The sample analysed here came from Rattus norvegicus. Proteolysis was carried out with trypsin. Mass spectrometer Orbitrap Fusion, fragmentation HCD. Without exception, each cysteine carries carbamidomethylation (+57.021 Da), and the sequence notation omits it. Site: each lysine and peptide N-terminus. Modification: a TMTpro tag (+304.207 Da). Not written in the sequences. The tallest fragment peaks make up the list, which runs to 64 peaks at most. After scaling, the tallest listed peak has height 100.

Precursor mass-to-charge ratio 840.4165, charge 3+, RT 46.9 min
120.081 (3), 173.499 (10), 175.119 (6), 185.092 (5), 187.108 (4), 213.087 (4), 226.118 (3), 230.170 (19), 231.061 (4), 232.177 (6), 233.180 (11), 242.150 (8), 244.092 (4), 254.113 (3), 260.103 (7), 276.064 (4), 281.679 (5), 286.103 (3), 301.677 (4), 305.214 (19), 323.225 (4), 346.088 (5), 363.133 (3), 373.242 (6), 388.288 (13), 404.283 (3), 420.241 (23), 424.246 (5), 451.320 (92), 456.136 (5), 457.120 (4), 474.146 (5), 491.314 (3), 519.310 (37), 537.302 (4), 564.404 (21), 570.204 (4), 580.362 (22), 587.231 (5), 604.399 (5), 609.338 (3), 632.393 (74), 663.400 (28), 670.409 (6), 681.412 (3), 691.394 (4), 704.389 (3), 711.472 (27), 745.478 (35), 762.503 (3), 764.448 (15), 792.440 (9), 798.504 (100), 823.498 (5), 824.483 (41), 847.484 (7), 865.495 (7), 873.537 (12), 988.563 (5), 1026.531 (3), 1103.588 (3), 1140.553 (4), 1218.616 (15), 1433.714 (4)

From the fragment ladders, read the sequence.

Charge 3+ and m/z 840.4165 put the neutral mass of the precursor at 2518.228 Da.

y series, reading in from the C-terminus, initial value water plus a proton (19.018):
y1 451.320: +432.302 = K(+304.21)
y2 580.362: +129.042 = E
y3 681.412: +101.050 = T
Last y ion to MH+: 1837.82 = a gap, not read here

Beginning at a proton (1.007), read the b ions from the N-terminus:
b1 420.241: +419.234 = D with the terminal +304.21
b2 519.310: +99.069 = V
b3 632.393: +113.083 = L/I
b4 745.478: +113.085 = L/I
b5 873.537: +128.059 = Q
b6 988.563: +115.026 = D
b7 1103.588: +115.025 = D
b8 1218.616: +115.028 = D

The complement of y 681.412 lies 620.21 from b 1218.616: a gap, not read here

The steps fix DVLLQDDD[620.21]TEK, where a mass stands for residues that they leave open. L = Leu or Ile.

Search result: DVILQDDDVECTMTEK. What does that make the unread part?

620.21 = VEC(+57.02)TM (calculated 620.230)
Total: 2518.243 Da calculated, 2518.228 Da from the precursor.

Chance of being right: 90%
Identified fragments:
- int(DD), 231.06
- int(LQ), 242.15
- int(QD), 244.09
- y2-H2O++, 281.68
- cleaved tag, 305.21
- int(DDD), 346.09
- b1, 420.24
- y1, 451.32
- int(QDDD), 474.15
- a2, 491.31
- b2, 519.31
- y2, 580.36
- a3, 604.40
- b3, 632.39
- y3-H2O, 663.40
- y3, 681.41
- b4, 745.48
- b5, 873.54
- b6, 988.56
- b7, 1103.59
- b8, 1218.62